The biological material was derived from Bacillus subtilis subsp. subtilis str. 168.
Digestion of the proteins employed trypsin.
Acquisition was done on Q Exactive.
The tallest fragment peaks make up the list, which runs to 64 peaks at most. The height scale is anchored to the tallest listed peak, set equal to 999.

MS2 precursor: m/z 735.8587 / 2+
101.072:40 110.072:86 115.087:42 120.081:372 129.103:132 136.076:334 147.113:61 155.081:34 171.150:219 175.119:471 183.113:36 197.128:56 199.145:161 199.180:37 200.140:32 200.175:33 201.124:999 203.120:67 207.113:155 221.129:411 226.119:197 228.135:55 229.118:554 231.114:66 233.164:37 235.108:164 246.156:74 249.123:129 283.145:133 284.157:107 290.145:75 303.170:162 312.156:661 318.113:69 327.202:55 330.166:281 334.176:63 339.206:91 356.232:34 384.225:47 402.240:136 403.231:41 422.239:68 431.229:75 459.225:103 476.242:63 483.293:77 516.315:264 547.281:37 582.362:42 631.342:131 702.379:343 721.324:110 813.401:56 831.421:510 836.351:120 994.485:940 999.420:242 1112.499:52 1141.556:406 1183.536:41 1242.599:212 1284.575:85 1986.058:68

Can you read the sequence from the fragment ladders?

The uncharged mass of the precursor at m/z 735.8587 (2+) is 1469.703 Da.

y series, read from the C-terminus, starting from water plus a proton (19.018):
y1 175.119: +156.101 = R
y2 290.145: +115.026 = D
y3 403.231: +113.086 = L/I
y4 516.315: +113.084 = L/I
y5 631.342: +115.027 = D
y6 702.379: +71.037 = A
y7 831.421: +129.042 = E
y8 994.485: +163.064 = Y
y9 1141.556: +147.071 = F
y10 1242.599: +101.043 = T
Taking the last y ion from MH+ leaves 228.11 = a gap (could be D + L/I, or E + V, or M + P, in either order)

b-ion series, N-terminus onward, starting at 1.007 (a proton):
b2 229.118: +228.111 = a gap (could be D + L/I, or E + V, or M + P, in either order)
b3 330.166: +101.048 = T

Partial sequence: {228.111}TFYEADLLDR. Any L could be I.

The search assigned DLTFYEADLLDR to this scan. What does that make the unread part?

228.111: DL, 228.111 by calculation
The whole peptide comes to 1469.704 Da, against 1469.703 measured.

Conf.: 99%
Peak annotations:
a2: 201.12
y8: 994.49
b3-H2O: 312.16
b2: 229.12
y7: 831.42
y1: 175.12
int(TF-CO): 221.13
y9: 1141.56
imm. F: 120.08
y6: 702.38
imm. Y: 136.08
b3: 330.17
y4: 516.32
y10: 1242.60
y5: 631.34
int(TF): 249.12
b4-H2O: 459.23
y2: 290.15
int(TF-H2O): 231.11
y3: 403.23